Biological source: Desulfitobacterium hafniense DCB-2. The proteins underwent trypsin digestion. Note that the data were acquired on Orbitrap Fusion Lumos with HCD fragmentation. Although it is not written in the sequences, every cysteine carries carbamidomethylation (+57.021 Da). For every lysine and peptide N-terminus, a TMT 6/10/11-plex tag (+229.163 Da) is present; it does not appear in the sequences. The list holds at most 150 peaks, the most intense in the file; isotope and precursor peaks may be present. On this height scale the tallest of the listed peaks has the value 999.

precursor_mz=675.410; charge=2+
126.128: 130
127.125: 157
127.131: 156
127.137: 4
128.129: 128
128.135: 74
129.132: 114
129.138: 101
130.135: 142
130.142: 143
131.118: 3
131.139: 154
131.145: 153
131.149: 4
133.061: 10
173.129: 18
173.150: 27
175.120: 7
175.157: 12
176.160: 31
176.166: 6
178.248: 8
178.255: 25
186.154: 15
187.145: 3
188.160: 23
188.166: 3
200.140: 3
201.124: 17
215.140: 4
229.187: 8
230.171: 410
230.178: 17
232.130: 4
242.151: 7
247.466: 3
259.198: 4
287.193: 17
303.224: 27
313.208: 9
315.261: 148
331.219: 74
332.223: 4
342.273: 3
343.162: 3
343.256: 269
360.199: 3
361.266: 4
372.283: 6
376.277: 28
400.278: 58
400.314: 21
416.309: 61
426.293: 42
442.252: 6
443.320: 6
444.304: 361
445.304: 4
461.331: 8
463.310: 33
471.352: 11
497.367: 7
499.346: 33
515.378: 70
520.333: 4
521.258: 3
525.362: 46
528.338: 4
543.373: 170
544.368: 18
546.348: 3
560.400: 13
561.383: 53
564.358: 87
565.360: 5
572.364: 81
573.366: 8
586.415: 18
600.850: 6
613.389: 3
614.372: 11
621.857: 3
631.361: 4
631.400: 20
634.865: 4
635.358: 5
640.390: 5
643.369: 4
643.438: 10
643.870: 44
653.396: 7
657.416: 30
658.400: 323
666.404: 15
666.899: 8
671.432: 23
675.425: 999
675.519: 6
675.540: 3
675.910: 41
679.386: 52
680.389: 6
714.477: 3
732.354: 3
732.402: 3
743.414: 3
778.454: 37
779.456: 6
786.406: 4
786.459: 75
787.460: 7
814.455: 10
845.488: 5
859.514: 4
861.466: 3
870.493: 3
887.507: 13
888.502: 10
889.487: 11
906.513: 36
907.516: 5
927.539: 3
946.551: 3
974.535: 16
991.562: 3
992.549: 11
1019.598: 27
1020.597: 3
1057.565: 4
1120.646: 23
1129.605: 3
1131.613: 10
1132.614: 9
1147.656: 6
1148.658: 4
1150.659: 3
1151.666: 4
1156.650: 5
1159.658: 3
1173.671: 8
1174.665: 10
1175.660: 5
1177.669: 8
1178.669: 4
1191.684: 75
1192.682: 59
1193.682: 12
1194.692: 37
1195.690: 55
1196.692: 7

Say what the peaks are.
376.277 -> y1 +K, 463.310 -> y2 +S, 564.358 -> y3 +T, 679.386 -> y4 +D, 778.454 -> y5 +V, 906.513 -> y6 +Q, 1019.598 -> y7 +I, 331.219 -> b1 +T, 444.304 -> b2 +I, 572.364 -> b3 +Q, 671.432 -> b4 +V, 786.459 -> b5 +D, 887.507 -> b6 +T, 974.535 -> b7 +S, 546.348 -> y3-18, 889.487 -> y6-17, 426.293 -> b2-18, 303.224 -> a1, 416.309 -> a2, 544.368 -> a3, 643.438 -> a4, 859.514 -> a6, 946.551 -> a7, 666.404 -> precursor-18^2, 343.162 -> internal QVD, 230.171 -> whole tag, 126.128 -> reporter ion, 127.125 -> reporter ion, 127.131 -> reporter ion, 127.137 -> reporter ion, 128.129 -> reporter ion, 128.135 -> reporter ion, 129.132 -> reporter ion, 129.138 -> reporter ion, 130.135 -> reporter ion, 130.142 -> reporter ion, 131.139 -> reporter ion, 131.145 -> reporter ion, 131.149 -> reporter ion, 332.223 -> b1 M+1, 445.304 -> b2 M+1, 565.360 -> y3 M+1, 573.366 -> b3 M+1, 666.899 -> precursor-18^2 M+1, 680.389 -> y4 M+1, 779.456 -> y5 M+1, 787.460 -> b5 M+1, 888.502 -> b6 M+1, 907.516 -> y6 M+1, 1020.597 -> y7 M+1

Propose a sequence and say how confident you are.
TIQVDTSK - 0.99